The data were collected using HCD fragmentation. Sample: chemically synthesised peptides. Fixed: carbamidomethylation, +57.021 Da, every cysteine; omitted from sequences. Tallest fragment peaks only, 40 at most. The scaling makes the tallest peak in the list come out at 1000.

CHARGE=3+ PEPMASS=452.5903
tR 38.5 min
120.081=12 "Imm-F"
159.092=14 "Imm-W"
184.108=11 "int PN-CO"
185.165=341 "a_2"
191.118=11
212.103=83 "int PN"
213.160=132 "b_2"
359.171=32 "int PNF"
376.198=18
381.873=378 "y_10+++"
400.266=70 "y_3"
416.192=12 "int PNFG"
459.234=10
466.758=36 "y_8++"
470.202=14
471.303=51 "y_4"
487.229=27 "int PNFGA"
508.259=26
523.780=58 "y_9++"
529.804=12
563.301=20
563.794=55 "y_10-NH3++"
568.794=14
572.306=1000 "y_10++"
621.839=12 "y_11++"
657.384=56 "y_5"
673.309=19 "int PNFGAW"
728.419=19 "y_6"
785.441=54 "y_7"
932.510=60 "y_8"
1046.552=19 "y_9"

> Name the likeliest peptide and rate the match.
LVPNFGAWAPRK 99%